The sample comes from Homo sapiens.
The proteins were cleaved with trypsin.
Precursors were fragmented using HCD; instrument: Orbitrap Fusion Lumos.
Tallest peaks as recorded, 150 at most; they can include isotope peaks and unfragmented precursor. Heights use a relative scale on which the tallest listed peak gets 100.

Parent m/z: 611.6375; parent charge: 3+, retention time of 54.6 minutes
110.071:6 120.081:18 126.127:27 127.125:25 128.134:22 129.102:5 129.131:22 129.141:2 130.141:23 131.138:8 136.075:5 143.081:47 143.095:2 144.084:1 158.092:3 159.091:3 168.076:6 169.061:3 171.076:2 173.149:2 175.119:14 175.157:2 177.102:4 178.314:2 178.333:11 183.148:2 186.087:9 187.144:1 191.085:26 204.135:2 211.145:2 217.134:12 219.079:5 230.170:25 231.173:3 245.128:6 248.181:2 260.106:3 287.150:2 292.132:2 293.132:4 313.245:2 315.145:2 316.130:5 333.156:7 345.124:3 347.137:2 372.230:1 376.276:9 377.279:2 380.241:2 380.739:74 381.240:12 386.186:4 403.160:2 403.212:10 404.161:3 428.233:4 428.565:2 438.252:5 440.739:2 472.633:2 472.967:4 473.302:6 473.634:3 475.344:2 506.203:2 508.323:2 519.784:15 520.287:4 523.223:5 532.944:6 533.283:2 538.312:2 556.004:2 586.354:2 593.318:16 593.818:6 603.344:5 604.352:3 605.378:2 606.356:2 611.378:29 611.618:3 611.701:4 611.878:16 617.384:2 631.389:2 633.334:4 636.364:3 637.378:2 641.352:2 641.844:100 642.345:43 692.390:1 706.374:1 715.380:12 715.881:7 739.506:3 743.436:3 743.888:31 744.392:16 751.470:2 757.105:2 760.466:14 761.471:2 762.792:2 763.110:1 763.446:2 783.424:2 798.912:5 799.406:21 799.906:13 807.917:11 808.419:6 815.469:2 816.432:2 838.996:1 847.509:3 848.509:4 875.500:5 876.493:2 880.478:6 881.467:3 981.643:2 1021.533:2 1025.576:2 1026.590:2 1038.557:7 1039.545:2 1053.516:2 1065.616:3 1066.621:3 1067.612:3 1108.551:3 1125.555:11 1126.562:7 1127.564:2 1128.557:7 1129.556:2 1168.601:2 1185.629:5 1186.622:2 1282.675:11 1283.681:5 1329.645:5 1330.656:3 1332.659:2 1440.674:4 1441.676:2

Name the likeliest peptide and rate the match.
- SMQGFPFYDK[TMT6plex]PMR [firm, 99%]

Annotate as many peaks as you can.
120.081	imm(F)
126.127	reporter
127.125	reporter
128.134	reporter
129.131	reporter
129.141	reporter
130.141	reporter
131.138	reporter
136.075	imm(Y)
158.092	y1-NH3
175.119	y1
186.087	int QG
191.085	a2
217.134	int FP-CO
219.079	b2
230.170	cleaved tag
231.173	cleaved tag iso1
245.128	int FP
260.106	int MQ
333.156	int QGF
347.137	b3
372.230	y4-NH3²⁺
380.739	y4²⁺
381.240	y4²⁺ iso1
386.186	y3-NH3
403.212	y3
404.161	b4
438.252	y5²⁺
519.784	y6²⁺
520.287	y6²⁺ iso1
593.318	y7²⁺
593.818	y7²⁺ iso1
633.334	y8-NH3²⁺
641.844	y8²⁺
642.345	y8²⁺ iso1
706.374	y9-H2O²⁺
715.380	y9²⁺
715.881	y9²⁺ iso1
743.436	y4-NH3
743.888	y10²⁺
744.392	y10²⁺ iso1
760.466	y4
761.471	y4 iso1
783.424	int FYDK[TMT6plex]
798.912	y11-H2O²⁺
799.406	y11-NH3²⁺
799.906	y11-NH3²⁺ iso1
807.917	y11²⁺
808.419	y11²⁺ iso1
875.500	y5
880.478	int PFYDK[TMT6plex]
1021.533	y6-NH3
1038.557	y6
1168.601	y7-NH3
1185.629	y7
1282.675	y8
1283.681	y8 iso1